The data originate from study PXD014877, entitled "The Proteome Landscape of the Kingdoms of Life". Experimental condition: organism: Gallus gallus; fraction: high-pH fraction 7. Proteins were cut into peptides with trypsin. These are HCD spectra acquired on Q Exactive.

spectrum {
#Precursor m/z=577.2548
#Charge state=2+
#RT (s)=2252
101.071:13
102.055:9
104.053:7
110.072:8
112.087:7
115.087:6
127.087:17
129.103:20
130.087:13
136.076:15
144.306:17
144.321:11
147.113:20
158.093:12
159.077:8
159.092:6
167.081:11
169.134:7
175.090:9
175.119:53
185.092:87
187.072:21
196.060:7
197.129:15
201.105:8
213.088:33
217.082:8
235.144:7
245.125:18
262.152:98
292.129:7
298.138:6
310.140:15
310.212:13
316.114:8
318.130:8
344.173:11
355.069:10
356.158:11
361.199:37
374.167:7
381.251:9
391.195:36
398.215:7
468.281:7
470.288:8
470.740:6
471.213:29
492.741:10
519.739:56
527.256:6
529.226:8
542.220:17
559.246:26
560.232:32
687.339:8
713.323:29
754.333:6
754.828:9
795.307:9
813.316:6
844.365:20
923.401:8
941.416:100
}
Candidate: DPPMGEEGGHK (0.90)
Mods: none | Elemental formula: C47H72N14O18S | Bond coverage: 8 of 10 | From protein: La ribonucleoprotein 1, translational regulator (LARP1, A0A8V0Z015) | Precursor neutral mass: 1152.495 Da | Specificity: one end was not made by the enzyme
Peaks accounted for:
147.113: y1
398.215: y4
527.256: y5
713.323: y7
844.365: y8
941.416: y9
471.213: y9++
519.739: y10++
213.088: b2
310.140: b3
813.316: b8
129.103: y1-H2O
130.087: y1-NH3
923.401: y9-H2O
292.129: b3-H2O
795.307: b8-H2O
185.092: a2
316.114: int(GEE)
102.055: imm(E)
104.053: imm(M)
110.072: imm(H)